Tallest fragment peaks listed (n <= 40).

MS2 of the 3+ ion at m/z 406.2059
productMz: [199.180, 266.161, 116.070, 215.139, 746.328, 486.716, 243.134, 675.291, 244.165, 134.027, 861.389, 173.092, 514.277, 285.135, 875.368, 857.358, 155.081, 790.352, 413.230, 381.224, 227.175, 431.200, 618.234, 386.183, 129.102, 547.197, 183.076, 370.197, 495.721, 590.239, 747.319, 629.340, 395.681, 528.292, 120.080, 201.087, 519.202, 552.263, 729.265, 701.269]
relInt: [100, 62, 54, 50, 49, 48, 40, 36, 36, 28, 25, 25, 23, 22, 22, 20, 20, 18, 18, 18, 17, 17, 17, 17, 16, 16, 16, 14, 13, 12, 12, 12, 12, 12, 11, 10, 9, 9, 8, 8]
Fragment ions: y(1) 116.070 | Imm-F 120.080 | int. EA-CO 173.092 | int. EA-H2O 183.076 | a(2) 199.180 | int. EA 201.087 | int. LE-CO 215.139 | b(2) 227.175 | int. LE 243.134 | y(2) 244.165 | int. HK 266.161 | int. FH 285.135 | y(3) 381.224 | int. TFH 386.183 | y(6)^2 395.681 | int. FHK 413.230 | y(7)^2 431.200 | y(8)-H2O^2 486.716 | y(8)^2 495.721 | int. TFHK 514.277 | y(4) 528.292 | int. C(cm)TFH 547.197 | y(9)^2 552.263 | y(5) 629.340 | y(6) 790.352 | y(7) 861.389
Plausible peptides:
1) LLEAC(cm)TFHKP, 99%
PTMs: carboxymethylation on C5; Formula: C55H85N13O16S; Monoisotopic mass: 1215.5958 Da; Bond coverage: 9 of 9; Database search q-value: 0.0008; Organism: Bos taurus; Neutral mass: 1215.596 Da; Residues the ladder does not order: none

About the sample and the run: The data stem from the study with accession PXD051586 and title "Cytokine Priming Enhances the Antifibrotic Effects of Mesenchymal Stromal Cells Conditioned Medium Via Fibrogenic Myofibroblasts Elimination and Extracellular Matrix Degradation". Sample from Homo sapiens. Conditioned medium concentrated on 3 kDa filters, protein quantified by Bradford, trypsin digestion; label-free LC-MS/MS on Ultimate 3000 HPLC with Orbitrap Fusion; Mascot search against human SwissProt. Conditions of this sample: strain: adipose-derived mesenchymal stromal cells; material: conditioned medium; treatment: none (resting); extract: proteins retained on 3 kDa filter. Enzyme used for proteolysis: trypsin. Instrument = Orbitrap Fusion.